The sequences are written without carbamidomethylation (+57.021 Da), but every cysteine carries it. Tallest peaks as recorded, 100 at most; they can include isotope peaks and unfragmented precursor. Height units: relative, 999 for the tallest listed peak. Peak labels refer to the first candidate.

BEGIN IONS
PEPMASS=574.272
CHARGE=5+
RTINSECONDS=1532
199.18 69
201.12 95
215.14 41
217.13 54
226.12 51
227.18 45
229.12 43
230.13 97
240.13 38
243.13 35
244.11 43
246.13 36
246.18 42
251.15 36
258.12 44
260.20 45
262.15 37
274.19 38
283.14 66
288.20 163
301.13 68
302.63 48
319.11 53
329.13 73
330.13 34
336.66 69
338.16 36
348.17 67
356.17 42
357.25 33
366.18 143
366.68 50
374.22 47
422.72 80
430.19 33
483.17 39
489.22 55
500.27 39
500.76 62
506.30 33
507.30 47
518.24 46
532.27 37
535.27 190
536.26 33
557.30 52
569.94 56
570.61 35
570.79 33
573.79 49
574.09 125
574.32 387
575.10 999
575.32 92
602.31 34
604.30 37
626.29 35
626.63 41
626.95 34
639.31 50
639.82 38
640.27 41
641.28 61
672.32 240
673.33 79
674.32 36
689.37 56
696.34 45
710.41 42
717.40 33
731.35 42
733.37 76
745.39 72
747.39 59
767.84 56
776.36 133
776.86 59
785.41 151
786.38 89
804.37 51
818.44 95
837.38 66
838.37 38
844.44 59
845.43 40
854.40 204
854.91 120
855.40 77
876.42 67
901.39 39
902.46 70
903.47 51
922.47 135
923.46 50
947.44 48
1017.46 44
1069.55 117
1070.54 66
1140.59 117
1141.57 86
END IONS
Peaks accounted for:
201.12 → a2
229.12 → b2
262.15 → y2
319.11 → GCT internal
336.66 → y5 2+
430.19 → DKEG internal
518.24 → y4-NH3
535.27 → y4
569.94 → y14 3+
570.79 → y9 2+
639.31 → y10 2+
639.82 → y10 2+ 13C
672.32 → y5
673.33 → y5 13C
696.34 → y11 2+
767.84 → y12-NH3 2+
776.36 → y12 2+
776.86 → y12 2+ 13C
785.41 → y6
804.37 → b7
854.40 → y14 2+
854.91 → y14 2+ 13C
855.40 → y14 2+ 13C2
922.47 → y7
947.44 → y15 2+
1069.55 → y8
1140.59 → y9
First choice: IDKEGCTVAWGVCNHAFHLHCISR (very strong)
Modifications: only the fixed ones; Chemical formula: C123H187N39O35S3; Monoisotopic mass: 2866.3214 Da; Intensity explained: 31%; Bonds covered: 14 of 23; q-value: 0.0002; Order not fixed by the main ion series: I1-D2, K3-T7, V8-A9, G11-V12, C21-I22, S23-R24

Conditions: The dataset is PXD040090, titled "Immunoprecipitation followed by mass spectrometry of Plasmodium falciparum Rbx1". In terms of species, the sample is from Plasmodium falciparum 3D7. Recorded for this sample: genotype: episomal PfRbx1-myc expression; treatment: Myc-Trap immunoprecipitation; extract: anti-Myc immunoprecipitate eluate. Enzyme used for proteolysis: trypsin. Spectra from Q Exactive HF, fragmentation method HCD.